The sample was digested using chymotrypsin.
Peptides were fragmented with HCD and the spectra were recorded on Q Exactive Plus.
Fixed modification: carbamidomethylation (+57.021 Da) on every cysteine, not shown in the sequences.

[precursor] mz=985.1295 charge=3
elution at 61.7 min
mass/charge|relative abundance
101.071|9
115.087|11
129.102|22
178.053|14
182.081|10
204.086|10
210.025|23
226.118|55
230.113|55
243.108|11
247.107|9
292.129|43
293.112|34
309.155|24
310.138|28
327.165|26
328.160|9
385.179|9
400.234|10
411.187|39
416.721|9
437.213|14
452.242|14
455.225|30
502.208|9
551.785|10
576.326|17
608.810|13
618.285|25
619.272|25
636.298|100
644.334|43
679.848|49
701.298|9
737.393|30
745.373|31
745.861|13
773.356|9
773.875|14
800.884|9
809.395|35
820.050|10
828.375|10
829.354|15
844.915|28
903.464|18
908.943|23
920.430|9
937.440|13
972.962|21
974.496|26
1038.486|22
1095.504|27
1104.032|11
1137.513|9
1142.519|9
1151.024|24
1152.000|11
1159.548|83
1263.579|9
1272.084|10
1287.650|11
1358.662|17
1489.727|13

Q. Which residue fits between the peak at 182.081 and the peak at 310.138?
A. Gap of 128.057 observed, consistent with residue mass 128.059 for glutamine (Q).

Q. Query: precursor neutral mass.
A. 2952.367 Da, i.e. (m/z − 1.00728) × 3.

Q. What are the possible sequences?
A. KNPHVQQAAQNAAMGAAQGAMNQPQTQY (99%)

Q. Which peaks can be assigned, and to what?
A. immonium Q at 101.071 | y1 at 182.081 | b2-NH3 at 226.118 | internal-QT at 230.113 | internal-QN at 243.108 | y2-H2O at 292.129 | y2-NH3 at 293.112 | internal-PQT-H2O at 309.155 | y2 at 310.138 | internal-PQT at 327.165 | internal-QQA at 328.160 | internal-AAQN at 385.179 | y3 at 411.187 | b7++ at 416.721 | b8++ at 452.242 | internal-QPQT at 455.225 | b10++ at 551.785 | b5 at 576.326 | b11++ at 608.810 | y5-H2O at 618.285 | y5-NH3 at 619.272 | y5 at 636.298 | b12++ at 644.334 | b13++ at 679.848 | b14++ at 745.373 | b15++ at 773.875 | b16-NH3++ at 800.884 | b16++ at 809.395 | b17++ at 844.915 | b8 at 903.464 | b18++ at 908.943 | b19++ at 937.440 | b20++ at 972.962 | b21++ at 1038.486 | b22++ at 1095.504 | y10 at 1137.513 | b23-NH3++ at 1151.024 | b23++ at 1159.548 | b25-NH3++ at 1263.579 | b25++ at 1272.084 | b12 at 1287.650 | b14 at 1489.727

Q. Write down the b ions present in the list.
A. b5, b7, b8, b10, b11, b12, b13, b14, b15, b16, b17, b18, b19, b20, b21, b22, b23 and b25.

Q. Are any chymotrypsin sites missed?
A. The peptide contains none.

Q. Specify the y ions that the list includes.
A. y1, y2, y3, y5 and y10.